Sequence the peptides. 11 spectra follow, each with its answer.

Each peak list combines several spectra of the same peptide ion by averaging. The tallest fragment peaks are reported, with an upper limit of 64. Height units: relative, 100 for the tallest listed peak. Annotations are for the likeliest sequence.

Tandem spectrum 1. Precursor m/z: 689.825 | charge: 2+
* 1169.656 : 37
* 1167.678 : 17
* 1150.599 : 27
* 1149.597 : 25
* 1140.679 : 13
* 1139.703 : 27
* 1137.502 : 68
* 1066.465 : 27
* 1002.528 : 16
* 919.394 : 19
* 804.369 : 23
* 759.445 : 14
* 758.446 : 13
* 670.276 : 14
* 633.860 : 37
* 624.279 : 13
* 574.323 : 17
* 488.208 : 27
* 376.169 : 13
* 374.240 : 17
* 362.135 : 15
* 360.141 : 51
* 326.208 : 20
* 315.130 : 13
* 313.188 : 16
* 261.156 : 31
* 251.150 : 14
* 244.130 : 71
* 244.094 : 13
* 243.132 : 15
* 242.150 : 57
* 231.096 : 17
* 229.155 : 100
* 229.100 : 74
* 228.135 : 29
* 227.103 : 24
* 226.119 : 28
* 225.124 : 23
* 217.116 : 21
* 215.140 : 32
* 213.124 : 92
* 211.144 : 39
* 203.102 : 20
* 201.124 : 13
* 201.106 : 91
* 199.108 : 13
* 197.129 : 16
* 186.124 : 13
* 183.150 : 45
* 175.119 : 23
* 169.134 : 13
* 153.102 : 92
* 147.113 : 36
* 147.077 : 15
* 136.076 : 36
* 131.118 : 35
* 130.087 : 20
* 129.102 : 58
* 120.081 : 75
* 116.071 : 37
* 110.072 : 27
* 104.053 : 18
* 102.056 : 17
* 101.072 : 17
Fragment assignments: 175.119 = y1; 804.369 = y6; 919.394 = y7; 1066.465 = y8; 1137.502 = y9; 242.150 = b2; 313.188 = b3; 624.279 = y10-H2O 2+; 225.124 = b2-NH3; 101.072 = imm(Q); 120.081 = imm(F); 136.076 = imm(Y)
Matches:
* IQAFDDFFGYR 99%
Theoretical neutral mass: 1377.6354 Da | Order not shown by the fragments: I1-Q2, D6-Y10

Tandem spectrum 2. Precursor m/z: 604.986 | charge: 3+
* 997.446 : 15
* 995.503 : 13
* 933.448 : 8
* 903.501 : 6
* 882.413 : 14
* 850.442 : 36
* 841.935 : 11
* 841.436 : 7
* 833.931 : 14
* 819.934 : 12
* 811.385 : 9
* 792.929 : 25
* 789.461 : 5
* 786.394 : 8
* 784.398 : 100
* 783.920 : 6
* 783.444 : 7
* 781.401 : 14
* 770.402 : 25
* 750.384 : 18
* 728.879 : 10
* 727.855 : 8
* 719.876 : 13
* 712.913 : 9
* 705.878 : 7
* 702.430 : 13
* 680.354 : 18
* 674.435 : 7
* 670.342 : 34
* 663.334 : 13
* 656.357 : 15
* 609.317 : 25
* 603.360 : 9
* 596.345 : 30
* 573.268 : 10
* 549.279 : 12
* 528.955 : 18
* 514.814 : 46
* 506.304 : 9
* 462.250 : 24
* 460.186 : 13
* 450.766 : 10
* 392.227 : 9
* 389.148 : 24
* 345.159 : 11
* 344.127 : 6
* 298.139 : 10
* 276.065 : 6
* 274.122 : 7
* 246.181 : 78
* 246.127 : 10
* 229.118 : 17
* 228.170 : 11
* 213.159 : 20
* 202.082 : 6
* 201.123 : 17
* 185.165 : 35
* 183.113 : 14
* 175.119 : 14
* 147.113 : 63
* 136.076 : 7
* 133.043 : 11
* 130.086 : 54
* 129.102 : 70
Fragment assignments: 175.119 = y1; 462.250 = y4; 609.317 = y5; 680.354 = y6; 781.401 = y7; 603.360 = b5; 702.430 = b6; 789.461 = b7; 903.501 = b8; 663.334 = y6-NH3; 841.436 = y15-H2O 2+; 674.435 = a6; 136.076 = imm(Y); 841.935 = y15-H2O 2+ isotope
Matches:
* IRYIGVSNETAFGVMR 99%
Theoretical neutral mass: 1811.9352 Da | Order not shown by the fragments: I1-G5, G13-M15

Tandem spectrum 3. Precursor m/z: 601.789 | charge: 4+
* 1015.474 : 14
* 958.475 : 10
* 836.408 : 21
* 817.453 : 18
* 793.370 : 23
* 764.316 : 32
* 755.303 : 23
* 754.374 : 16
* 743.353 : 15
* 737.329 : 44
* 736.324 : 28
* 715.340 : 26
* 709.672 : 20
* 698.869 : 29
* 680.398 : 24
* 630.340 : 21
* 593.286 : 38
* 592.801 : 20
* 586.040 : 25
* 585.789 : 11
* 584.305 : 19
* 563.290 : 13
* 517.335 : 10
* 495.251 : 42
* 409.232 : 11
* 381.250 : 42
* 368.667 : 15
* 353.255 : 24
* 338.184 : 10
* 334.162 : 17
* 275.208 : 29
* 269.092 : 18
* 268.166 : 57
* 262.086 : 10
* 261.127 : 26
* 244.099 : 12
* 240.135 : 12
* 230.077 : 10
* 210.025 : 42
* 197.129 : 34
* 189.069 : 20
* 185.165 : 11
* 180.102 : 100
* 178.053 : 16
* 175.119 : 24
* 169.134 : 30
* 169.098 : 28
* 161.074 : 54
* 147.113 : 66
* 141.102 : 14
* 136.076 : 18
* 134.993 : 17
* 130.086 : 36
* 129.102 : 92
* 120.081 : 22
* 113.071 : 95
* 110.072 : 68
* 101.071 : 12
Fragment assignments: 147.113 = y1; 275.208 = y2; 517.335 = y4; 680.398 = y5; 817.453 = y6; 409.232 = y6 2+; 630.340 = y11 2+; 698.869 = y12 2+; 715.340 = y18 3+; 261.127 = b2; 129.102 = y1-H2O; 130.086 = y1-NH3; 197.129 = b2-CH4SO; 585.789 = parent-CH4SO 4+; 101.071 = imm(Q); 110.072 = imm(H); 120.081 = imm(F); 136.076 = imm(Y); 586.040 = parent-CH4SO 4+ isotope
Matches:
* IM(+15.99)NDENFQHGGTNIHYLEKK 99%
Theoretical neutral mass: 2403.1277 Da | Order not shown by the fragments: I1-M2, N3-Q8, G10-I14, L17-E18

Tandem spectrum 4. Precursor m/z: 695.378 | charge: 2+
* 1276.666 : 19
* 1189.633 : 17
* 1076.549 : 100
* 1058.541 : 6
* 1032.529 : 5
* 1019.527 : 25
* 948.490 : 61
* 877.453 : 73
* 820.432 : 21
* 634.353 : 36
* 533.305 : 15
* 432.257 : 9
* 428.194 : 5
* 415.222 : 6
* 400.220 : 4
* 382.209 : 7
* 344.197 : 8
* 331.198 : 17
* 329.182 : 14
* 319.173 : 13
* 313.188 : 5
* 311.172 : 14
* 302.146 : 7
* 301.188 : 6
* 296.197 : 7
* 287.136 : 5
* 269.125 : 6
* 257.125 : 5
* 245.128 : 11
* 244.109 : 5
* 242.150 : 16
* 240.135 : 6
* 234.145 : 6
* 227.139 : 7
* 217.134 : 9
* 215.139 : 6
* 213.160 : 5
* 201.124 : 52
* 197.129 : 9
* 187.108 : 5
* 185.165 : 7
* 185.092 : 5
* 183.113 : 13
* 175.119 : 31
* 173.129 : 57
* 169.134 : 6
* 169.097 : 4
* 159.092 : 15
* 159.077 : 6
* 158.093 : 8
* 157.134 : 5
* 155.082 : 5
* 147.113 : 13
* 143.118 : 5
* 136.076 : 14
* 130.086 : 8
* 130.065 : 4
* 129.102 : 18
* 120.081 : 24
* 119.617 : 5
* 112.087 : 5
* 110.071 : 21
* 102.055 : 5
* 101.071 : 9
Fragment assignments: 175.119 = y1; 319.173 = y3; 432.257 = y4; 533.305 = y5; 634.353 = y6; 820.432 = y7; 877.453 = y8; 948.490 = y9; 1019.527 = y10; 1076.549 = y11; 1189.633 = y12; 1276.666 = y13; 201.124 = b2; 158.093 = y1-NH3; 245.128 = y2-NH3; 302.146 = y3-NH3; 1058.541 = y11-H2O; 183.113 = b2-H2O; 296.197 = b3-H2O; 173.129 = a2; 197.129 = int TL-H2O; 215.139 = int TL; 242.150 = int IGA; 244.109 = int GW; 257.125 = int GAAG; 313.188 = int IGAA; 329.182 = int SIGA; 112.087 = imm(R-NH3); 159.092 = imm(W)
Matches:
* ISIGAAGWTTLGSR 99%
Theoretical neutral mass: 1388.7412 Da | Order not shown by the fragments: G12-S13

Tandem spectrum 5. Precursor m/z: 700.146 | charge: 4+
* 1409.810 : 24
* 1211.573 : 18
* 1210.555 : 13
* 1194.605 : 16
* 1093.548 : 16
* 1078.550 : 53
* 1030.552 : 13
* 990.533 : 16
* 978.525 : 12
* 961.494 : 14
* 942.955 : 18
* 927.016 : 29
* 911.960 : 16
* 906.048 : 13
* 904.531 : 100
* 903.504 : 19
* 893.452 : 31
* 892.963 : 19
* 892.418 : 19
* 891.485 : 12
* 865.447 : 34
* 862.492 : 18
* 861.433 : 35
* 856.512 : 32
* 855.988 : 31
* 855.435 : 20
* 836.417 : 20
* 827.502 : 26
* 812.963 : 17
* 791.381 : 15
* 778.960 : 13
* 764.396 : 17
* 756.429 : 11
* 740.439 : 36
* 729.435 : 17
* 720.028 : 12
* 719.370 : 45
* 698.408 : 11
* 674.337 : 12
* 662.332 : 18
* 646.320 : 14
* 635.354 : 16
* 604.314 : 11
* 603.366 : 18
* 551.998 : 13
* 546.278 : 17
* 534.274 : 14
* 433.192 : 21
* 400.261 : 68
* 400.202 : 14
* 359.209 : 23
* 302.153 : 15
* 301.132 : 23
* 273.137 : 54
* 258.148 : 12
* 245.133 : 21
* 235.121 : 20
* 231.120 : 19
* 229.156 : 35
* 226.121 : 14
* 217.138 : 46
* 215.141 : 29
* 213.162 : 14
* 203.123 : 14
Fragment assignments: 400.261 = y4; 729.435 = y13 2+; 778.960 = y14 2+; 827.502 = y15 2+; 551.998 = y15 3+; 904.531 = y17 2+; 603.366 = y17 3+; 740.439 = b7; 903.504 = b8; 990.533 = b9; 855.988 = b16 2+; 229.156 = y2-NH3; 226.121 = int APG; 534.274 = int TRFE
Matches:
* IKADVVNYSPGPVITRFELNLAPGVK 90%
Theoretical neutral mass: 2796.5538 Da | Order not shown by the fragments: I1-N7, P10-G11, I14-R16, F17-A22, P23-K26

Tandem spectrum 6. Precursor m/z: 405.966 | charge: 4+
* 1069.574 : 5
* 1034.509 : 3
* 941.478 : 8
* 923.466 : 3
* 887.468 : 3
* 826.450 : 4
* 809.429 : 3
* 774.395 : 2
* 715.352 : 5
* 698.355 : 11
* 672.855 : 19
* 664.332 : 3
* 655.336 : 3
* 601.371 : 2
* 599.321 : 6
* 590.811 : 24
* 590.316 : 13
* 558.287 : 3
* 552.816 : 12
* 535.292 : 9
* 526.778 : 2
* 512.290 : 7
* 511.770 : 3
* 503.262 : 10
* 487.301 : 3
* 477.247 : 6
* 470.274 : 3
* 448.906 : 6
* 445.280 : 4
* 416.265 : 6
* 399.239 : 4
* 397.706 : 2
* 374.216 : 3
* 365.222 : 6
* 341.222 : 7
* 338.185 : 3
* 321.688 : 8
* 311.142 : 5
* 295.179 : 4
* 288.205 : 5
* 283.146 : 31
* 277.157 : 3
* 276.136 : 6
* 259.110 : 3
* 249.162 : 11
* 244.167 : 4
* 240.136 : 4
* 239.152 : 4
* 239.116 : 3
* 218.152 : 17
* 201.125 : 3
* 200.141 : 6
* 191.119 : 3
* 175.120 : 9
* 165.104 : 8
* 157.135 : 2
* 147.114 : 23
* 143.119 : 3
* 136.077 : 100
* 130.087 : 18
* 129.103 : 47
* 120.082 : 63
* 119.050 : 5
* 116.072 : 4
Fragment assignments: 147.114 = y1; 218.152 = y2; 365.222 = y3; 512.290 = y4; 698.355 = y6; 826.450 = y7; 941.478 = y8; 1069.574 = y9; 535.292 = y9 2+; 599.321 = y10 2+; 672.855 = y11 2+; 448.906 = y11 3+; 503.262 = y12 3+; 277.157 = b2; 129.103 = y1-H2O; 130.087 = y1-NH3; 200.141 = y2-H2O; 201.125 = y2-NH3; 809.429 = y7-NH3; 923.466 = y8-H2O; 526.778 = y9-NH3 2+; 590.316 = y10-H2O 2+; 590.811 = y10-NH3 2+; 249.162 = a2; 276.136 = int FQ; 283.146 = int YF-CO; 311.142 = int YF; 120.082 = imm(F); 136.077 = imm(Y)
Matches:
* IYFQKDKGEFFAK 99%
Theoretical neutral mass: 1619.8348 Da | Order not shown by the fragments: G8-E9

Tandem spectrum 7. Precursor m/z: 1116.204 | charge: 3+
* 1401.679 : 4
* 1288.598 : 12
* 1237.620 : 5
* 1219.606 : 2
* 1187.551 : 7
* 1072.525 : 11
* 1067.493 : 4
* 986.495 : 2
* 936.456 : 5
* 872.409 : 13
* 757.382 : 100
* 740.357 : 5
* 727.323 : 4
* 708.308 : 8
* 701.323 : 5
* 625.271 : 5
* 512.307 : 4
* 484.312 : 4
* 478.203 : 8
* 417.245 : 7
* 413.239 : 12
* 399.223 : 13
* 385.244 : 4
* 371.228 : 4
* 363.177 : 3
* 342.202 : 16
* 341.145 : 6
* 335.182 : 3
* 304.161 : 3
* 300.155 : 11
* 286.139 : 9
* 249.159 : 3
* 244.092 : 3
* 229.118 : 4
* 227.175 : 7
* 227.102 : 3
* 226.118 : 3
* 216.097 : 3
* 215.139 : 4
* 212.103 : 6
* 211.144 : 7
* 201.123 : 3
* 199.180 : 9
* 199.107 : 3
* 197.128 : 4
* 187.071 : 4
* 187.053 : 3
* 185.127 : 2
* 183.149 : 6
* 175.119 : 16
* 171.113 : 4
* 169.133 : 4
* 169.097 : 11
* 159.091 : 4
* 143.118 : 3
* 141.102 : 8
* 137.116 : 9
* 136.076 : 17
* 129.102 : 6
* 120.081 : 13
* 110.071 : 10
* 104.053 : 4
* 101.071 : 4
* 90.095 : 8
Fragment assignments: 175.119 = y1; 304.161 = y2; 417.245 = y3; 757.382 = y6; 872.409 = y7; 1072.525 = y9; 1187.551 = y10; 1288.598 = y11; 1401.679 = y12; 227.175 = b2; 342.202 = b3; 413.239 = b4; 512.307 = b5; 1237.620 = b12; 740.357 = y6-NH3; 1219.606 = b12-H2O; 199.180 = a2; 385.244 = a4; 484.312 = a5; 141.102 = int PA-CO; 143.118 = int AV-CO; 169.097 = int PA; 169.133 = int VP-CO; 171.113 = int AV; 183.149 = int PL-CO; 187.071 = int DA; 197.128 = int VP; 199.107 = int TP; 201.123 = int SL; 211.144 = int PL; 212.103 = int PN; 215.139 = int LT; 216.097 = int NE-CO; 226.118 = int PAG; 229.118 = int LD; 244.092 = int NE; 286.139 = int DAV; 300.155 = int LDA; 341.145 = int PNE; 363.177 = int PAGH; 399.223 = int LDAV; 478.203 = int PAGHD; 625.271 = int PAGHDF; 104.053 = imm(M); 110.071 = imm(H); 120.081 = imm(F); 136.076 = imm(Y)
Matches:
* ILDAVPAGHDFTPLMTCYLTDSLDPNELER 90%
Theoretical neutral mass: 3345.5897 Da | Order not shown by the fragments: P6-T12, P13-Y18, S22-L23, P25-E27

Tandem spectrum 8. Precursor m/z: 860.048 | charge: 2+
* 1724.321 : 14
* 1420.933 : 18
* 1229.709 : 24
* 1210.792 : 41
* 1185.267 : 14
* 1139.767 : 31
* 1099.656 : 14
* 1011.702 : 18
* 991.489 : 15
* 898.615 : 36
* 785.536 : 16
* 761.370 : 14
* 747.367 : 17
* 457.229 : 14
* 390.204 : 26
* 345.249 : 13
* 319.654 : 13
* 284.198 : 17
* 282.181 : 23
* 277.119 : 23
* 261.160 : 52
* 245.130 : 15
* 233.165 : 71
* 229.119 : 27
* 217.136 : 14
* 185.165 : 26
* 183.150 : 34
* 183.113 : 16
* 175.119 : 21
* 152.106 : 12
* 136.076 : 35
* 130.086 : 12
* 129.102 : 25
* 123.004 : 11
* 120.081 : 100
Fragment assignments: 175.119 = y1; 785.536 = y7; 898.615 = y8; 1011.702 = y9; 1139.767 = y10; 1210.792 = y11; 1420.933 = y13; 282.181 = int PIA
Matches:
* IANPIAQILSLALLLR 90%
Theoretical neutral mass: 1718.0818 Da | Order not shown by the fragments: I1-N3, P4-I5, S10-L15

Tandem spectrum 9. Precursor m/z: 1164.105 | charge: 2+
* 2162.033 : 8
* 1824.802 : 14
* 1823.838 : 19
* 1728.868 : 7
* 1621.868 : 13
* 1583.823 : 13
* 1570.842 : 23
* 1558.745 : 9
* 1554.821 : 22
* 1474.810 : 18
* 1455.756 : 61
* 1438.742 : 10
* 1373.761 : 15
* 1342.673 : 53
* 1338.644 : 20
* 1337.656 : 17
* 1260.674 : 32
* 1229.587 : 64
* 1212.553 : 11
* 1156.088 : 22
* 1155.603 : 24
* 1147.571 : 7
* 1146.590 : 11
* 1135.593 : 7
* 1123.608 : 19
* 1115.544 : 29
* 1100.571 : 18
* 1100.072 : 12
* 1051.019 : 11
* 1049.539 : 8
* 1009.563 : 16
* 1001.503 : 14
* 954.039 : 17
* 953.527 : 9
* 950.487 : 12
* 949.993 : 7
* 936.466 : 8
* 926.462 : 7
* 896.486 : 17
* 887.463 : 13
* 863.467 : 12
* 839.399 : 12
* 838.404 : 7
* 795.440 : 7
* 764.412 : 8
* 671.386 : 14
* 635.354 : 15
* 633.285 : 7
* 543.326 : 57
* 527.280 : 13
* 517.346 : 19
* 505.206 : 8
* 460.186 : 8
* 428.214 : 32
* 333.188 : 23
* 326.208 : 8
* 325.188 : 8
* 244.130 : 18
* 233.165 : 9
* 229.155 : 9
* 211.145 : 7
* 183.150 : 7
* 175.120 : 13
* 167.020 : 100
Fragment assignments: 517.346 = y4; 795.440 = y6; 896.486 = y7; 1009.563 = y8; 1123.608 = y9; 1260.674 = y10; 1373.761 = y11; 1474.810 = y12; 1621.868 = y13; 949.993 = y15 2+; 1051.019 = y17 2+; 1049.539 = b9-H2O; 1155.603 = parent-NH3 2+; 950.487 = y15 2+ isotope; 1156.088 = parent-NH3 2+ isotope
Matches:
* ILSDNYFTLHNITYDLTRK 99%
Theoretical neutral mass: 2326.1957 Da | Order not shown by the fragments: S3-D4, N5-Y6, Y14-D15, L16-K19

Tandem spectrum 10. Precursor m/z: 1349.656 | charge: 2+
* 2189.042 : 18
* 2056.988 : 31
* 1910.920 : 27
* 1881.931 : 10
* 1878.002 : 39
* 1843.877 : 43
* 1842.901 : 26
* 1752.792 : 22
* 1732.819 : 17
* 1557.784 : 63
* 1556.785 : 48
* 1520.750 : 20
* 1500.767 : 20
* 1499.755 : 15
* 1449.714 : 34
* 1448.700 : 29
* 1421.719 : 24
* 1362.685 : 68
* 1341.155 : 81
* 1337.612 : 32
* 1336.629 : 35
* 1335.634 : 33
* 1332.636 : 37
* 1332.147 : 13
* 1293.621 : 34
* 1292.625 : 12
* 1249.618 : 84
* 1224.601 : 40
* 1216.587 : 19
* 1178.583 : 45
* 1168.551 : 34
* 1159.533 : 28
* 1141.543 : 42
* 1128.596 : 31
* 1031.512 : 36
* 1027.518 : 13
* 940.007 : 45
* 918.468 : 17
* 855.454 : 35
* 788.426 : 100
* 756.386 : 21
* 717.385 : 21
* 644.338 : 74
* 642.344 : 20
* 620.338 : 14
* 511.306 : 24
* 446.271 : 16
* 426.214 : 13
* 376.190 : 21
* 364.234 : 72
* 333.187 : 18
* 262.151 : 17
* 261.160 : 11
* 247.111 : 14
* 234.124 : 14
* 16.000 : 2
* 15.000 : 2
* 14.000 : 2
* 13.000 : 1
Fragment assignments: 262.151 = y2; 333.187 = y3; 446.271 = y4; 620.338 = y6; 788.426 = y8; 1031.512 = y10; 1178.583 = y11; 1249.618 = y12; 1362.685 = y13; 1499.755 = y14; 1556.785 = y15; 1843.877 = y18; 2056.988 = y21; 1224.601 = y24 2+; 364.234 = b3; 511.306 = b4; 642.344 = b5; 756.386 = b7; 855.454 = b8; 1027.518 = b10; 1336.629 = b13; 1449.714 = b14; 1520.750 = b15; 1910.920 = b18; 1159.533 = y23-NH3 2+; 1421.719 = a14; 1341.155 = parent-NH3 2+; 261.160 = int LF; 1337.612 = b13 isotope; 1500.767 = y14 isotope; 1557.784 = y15 isotope
Matches:
* IHLFMGGVGN(+0.98)DGHIAFNEPASSLASR 99%
Theoretical neutral mass: 2697.2969 Da | Order not shown by the fragments: I1-H2, G9-N10, N17-E18, P19-A20, S25-R26

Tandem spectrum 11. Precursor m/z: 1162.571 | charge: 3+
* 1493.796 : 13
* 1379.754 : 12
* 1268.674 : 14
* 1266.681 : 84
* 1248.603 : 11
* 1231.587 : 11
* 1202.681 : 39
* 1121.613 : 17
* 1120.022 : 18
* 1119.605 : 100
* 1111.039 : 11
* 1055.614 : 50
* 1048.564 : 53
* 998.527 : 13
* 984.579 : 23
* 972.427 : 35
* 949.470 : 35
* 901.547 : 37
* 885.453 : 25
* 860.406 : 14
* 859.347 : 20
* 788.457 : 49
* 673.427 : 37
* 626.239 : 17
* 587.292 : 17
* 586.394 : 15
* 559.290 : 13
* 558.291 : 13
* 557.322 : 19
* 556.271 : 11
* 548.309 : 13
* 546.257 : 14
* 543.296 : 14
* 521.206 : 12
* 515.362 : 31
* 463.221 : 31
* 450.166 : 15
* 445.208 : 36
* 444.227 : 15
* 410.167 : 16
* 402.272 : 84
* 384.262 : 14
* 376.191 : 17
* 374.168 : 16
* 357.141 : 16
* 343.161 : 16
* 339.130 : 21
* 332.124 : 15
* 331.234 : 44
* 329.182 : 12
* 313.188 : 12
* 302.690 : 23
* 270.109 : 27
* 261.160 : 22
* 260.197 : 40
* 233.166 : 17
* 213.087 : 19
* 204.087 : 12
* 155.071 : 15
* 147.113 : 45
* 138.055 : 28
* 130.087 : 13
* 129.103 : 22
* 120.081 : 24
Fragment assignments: 147.113 = y1; 260.197 = y2; 331.234 = y3; 402.272 = y4; 515.362 = y5; 586.394 = y6; 673.427 = y7; 788.457 = y8; 901.547 = y9; 1266.681 = y12; 1379.754 = y13; 1493.796 = y14; 261.160 = b2; 376.191 = b3; 463.221 = b4; 949.470 = b9; 1248.603 = b12; 129.103 = y1-H2O; 130.087 = y1-NH3; 384.262 = y4-H2O; 984.579 = y10-CH4SO; 1055.614 = y11-CH4SO; 1202.681 = y12-CH4SO; 1111.039 = y22-NH3 2+; 445.208 = b4-H2O; 558.291 = b5-H2O; 860.406 = b8-H2O; 1231.587 = b12-NH3; 233.166 = a2; 213.087 = int PD; 270.109 = int PDG; 329.182 = int TNL; 357.141 = int PDGS; 374.168 = int TSNA; 120.081 = imm(F)
Matches:
* IFDSITSNAVAEPDGSASETNLFAM(+15.99)LDSAIAALK 99%
Theoretical neutral mass: 3484.6919 Da | Order not shown by the fragments: I1-F2, I5-A9, V10-E12, P13-T20, F23-M25

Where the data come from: The sample comes from Escherichia coli. Note that fragmentation was by HCD.